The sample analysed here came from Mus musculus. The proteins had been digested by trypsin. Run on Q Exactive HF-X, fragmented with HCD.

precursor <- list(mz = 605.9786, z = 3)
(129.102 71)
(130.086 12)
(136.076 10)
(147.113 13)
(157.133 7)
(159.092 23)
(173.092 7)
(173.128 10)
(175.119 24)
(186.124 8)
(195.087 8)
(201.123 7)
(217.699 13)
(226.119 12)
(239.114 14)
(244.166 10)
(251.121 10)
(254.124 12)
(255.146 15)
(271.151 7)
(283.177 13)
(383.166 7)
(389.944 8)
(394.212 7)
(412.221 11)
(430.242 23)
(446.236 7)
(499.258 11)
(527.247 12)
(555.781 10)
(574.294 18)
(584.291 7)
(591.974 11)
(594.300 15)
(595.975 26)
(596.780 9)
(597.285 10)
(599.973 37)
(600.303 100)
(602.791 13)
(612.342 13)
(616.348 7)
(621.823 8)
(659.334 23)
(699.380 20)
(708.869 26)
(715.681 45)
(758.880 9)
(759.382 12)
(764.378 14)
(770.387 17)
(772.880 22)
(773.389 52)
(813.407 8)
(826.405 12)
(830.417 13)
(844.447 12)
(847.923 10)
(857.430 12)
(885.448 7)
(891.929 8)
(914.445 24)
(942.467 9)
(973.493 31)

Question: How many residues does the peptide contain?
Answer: 16 residues in total.

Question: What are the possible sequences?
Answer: NREVLSWGSGRQSSPR
P(correct): 99%

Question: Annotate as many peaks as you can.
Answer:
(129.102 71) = ?
(130.086 12) = ?
(136.076 10) = ?
(147.113 13) = ?
(157.133 7) = ?
(159.092 23) = imm. W
(173.092 7) = ?
(173.128 10) = LS-CO internal
(175.119 24) = y1
(186.124 8) = ?
(195.087 8) = ?
(201.123 7) = LS internal
(217.699 13) = ?
(226.119 12) = ?
(239.114 14) = ?
(244.166 10) = ?
(251.121 10) = ?
(254.124 12) = b2-NH3
(255.146 15) = y2-NH3
(271.151 7) = b2
(283.177 13) = ?
(383.166 7) = b3-NH3
(389.944 8) = ?
(394.212 7) = y7²⁺
(412.221 11) = ?
(430.242 23) = ?
(446.236 7) = y4
(499.258 11) = b4
(527.247 12) = ?
(555.781 10) = ?
(574.294 18) = y5
(584.291 7) = ?
(591.974 11) = ?
(594.300 15) = ?
(595.975 26) = ?
(596.780 9) = ?
(597.285 10) = ?
(599.973 37) = precursor-H2O³⁺
(600.303 100) = precursor-NH3³⁺
(602.791 13) = y11²⁺
(612.342 13) = b5
(616.348 7) = ?
(621.823 8) = b11²⁺
(659.334 23) = y12²⁺
(699.380 20) = b6
(708.869 26) = y13²⁺
(715.681 45) = ?
(758.880 9) = ?
(759.382 12) = ?
(764.378 14) = b14-NH3²⁺
(770.387 17) = y7-NH3
(772.880 22) = b14²⁺
(773.389 52) = y14²⁺
(813.407 8) = ?
(826.405 12) = ?
(830.417 13) = ?
(844.447 12) = ?
(847.923 10) = ?
(857.430 12) = y8-NH3
(885.448 7) = b7
(891.929 8) = ?
(914.445 24) = y9-NH3
(942.467 9) = b8
(973.493 31) = ?

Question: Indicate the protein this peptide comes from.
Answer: Ataxin-2 (Atxn2, O70305), residues 469 to 484.

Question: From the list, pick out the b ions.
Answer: b2, b4, b5, b6, b7, b8, b11 and b14.

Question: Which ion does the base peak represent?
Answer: m/z 600.303 is due to precursor-NH3³⁺, that is, the whole peptide after loss of ammonia.

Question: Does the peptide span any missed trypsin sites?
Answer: 2 left uncut: after R2 and R11.